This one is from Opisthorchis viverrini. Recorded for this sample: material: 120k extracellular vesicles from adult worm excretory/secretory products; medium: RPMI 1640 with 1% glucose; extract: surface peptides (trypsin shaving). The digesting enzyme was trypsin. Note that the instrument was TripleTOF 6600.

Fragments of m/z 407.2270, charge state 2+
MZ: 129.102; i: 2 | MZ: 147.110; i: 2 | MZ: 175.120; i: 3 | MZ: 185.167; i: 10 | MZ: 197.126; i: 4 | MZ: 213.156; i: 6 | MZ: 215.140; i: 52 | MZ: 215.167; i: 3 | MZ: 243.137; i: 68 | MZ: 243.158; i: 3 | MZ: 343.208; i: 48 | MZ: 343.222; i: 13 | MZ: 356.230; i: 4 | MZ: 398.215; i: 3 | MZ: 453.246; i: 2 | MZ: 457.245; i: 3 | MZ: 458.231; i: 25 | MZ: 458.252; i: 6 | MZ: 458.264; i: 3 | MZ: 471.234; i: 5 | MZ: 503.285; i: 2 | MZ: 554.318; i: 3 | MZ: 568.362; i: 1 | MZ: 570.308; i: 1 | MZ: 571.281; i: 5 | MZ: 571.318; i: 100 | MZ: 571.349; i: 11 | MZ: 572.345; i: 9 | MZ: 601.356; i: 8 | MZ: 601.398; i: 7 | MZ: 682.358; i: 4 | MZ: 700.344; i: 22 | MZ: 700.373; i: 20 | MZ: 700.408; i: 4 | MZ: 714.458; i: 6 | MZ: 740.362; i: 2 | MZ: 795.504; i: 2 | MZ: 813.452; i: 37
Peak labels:
ion	m/z
y_1	175.120
a_2	215.140
b_2	243.137
y_3	343.208
precursor-H2O^2	398.215
y_4	458.231
y_5	571.318
y_6-H2O	682.358
y_6	700.373
precursor	813.452
Putative peptide: LELDPAR
P(correct): 98%
Modified residues: none | Monoisotopic mass: 812.4392 Da | Backbone bonds with an ion: 5 of 6 | Neutral mass: 812.439 Da